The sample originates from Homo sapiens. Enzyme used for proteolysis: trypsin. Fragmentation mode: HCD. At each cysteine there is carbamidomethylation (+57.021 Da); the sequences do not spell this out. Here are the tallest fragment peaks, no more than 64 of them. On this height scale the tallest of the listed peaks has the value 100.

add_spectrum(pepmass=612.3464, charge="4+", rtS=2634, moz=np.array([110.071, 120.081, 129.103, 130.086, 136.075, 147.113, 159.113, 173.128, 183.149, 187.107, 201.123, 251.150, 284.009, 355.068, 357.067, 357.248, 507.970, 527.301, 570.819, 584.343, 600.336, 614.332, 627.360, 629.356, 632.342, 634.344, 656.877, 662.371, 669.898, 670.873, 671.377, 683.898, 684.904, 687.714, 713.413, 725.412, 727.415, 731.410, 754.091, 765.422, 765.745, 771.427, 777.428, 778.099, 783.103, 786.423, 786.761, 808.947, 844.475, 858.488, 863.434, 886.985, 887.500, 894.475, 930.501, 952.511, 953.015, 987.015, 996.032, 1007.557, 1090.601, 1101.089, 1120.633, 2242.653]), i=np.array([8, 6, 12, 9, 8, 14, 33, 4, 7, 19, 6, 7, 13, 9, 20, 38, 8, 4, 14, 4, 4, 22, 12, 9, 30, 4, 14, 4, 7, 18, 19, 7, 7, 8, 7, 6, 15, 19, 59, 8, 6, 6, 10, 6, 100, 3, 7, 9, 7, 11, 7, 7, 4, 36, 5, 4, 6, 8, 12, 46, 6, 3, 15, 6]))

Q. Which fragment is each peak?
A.
147.11 → y1 +K
357.25 → y3 +PL
632.34 → y6 +GSM
731.41 → y7 +V
894.48 → y8 +Y
1007.56 → y9 +L
1120.63 → y10 +I
629.36 → y11++ +H
754.09 → y20+++
783.10 → y21+++ +S
187.11 → b2 +VS
1090.60 → b10
858.49 → b15++
129.10 → y1-H2O
130.09 → y1-NH3
614.33 → y6-H2O
159.11 → a2
173.13 → internal-SI-CO
201.12 → internal-SI
251.15 → internal-HI
110.07 → immonium H
120.08 → immonium F
136.08 → immonium Y

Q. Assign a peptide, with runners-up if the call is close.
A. VSSINSRFAKVHILYVGSMPLK
How sure: 99%
Close rivals: n/a

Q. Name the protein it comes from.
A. Exosome complex component CSL4 (EXOSC1, Q9Y3B2), residues 75 to 96.

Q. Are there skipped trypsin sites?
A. Cleavage did not occur after R7 and K10; the total is 2.

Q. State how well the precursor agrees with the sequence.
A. m/z calculated: 612.3464. Resulting error: -0.1 ppm.